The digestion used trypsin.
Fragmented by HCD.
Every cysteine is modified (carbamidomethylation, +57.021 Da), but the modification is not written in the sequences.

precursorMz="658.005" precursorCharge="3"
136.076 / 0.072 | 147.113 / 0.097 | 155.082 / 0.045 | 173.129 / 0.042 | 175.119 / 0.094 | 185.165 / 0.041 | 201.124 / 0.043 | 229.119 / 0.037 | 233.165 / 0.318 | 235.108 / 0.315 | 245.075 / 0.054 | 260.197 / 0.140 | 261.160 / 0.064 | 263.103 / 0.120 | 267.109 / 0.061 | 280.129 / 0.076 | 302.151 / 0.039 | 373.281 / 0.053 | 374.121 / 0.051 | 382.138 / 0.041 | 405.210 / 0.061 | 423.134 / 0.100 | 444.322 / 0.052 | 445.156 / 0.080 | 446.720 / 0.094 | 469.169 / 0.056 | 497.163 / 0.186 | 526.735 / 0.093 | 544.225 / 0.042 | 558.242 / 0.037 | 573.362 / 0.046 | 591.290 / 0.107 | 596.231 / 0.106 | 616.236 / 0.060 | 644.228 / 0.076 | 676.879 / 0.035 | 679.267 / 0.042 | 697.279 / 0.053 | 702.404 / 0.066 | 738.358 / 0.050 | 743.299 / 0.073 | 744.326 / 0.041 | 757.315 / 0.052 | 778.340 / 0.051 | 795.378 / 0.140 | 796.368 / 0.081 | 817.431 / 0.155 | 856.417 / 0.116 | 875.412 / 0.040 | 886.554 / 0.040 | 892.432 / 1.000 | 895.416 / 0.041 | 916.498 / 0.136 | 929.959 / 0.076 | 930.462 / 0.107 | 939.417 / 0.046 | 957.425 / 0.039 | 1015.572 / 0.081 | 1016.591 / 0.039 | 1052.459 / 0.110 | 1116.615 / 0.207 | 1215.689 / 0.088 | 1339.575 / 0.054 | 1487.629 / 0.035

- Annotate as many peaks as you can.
  y1 147.11, y2 260.20, y3 373.28, y4 444.32, y5 573.36, y6 702.40, y7 817.43, y8 916.50, y9 1015.57, y10 1116.62, y11 1215.69, y12^2+ 676.88, y15^2+ 856.42, y16^2+ 929.96, b2 261.16, b6 757.32, b8 957.43, b8-H2O 939.42, a2 233.17, int DEE 374.12, int DEH 382.14, int DEEA 445.16, int DDEH 497.16, y16^2+ iso1 930.46

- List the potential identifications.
  LFDDEHVTVVDEEAILK [99%]
Likely interfering peptide: DFCPGFWTER (2+, m/z 657.78): y1 175.12, b2 263.10, y3 405.21, b3 423.13, y4 591.29, y5 738.36, y6 795.38, y7 892.43, y8 1052.46